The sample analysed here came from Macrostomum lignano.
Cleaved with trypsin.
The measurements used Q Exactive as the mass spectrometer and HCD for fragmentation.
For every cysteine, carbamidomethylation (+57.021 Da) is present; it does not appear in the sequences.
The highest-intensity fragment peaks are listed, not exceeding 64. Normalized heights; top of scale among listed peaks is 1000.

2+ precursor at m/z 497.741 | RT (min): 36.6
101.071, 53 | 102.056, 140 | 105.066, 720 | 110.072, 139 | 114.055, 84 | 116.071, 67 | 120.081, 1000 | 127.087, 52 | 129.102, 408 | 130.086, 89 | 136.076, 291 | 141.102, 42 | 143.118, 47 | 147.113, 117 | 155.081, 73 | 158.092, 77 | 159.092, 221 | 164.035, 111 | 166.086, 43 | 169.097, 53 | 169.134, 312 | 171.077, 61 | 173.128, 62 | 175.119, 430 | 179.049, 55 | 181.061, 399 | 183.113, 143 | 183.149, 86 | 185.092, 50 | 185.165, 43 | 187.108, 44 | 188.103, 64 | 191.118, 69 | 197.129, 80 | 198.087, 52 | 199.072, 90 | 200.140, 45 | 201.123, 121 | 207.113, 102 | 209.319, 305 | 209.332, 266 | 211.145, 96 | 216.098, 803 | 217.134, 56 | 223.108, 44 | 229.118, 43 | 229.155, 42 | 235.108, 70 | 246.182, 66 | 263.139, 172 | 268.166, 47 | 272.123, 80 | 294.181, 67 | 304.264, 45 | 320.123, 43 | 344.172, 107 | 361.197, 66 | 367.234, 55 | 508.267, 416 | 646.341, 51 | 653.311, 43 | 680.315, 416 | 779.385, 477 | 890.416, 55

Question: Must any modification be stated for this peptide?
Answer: None to report.

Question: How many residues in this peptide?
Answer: The peptide has 8 residues.

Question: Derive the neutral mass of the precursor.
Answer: That works out to 993.467 Da: (m/z − 1.00728) × 2.

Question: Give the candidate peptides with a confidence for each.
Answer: SQVGDFWR
Certainty: 99%

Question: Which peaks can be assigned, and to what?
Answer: 101.071 is imm. Q, 120.081 is imm. F, 158.092 is y1-NH3, 159.092 is imm. W, 175.119 is y1, 188.103 is a2, 198.087 is b2-H2O, 199.072 is b2-NH3, 216.098 is b2, 272.123 is internal-VGD, 320.123 is internal-GDF, 344.172 is y2-NH3, 361.197 is y2, 508.267 is y3, 680.315 is y5, 779.385 is y6, 890.416 is y7-NH3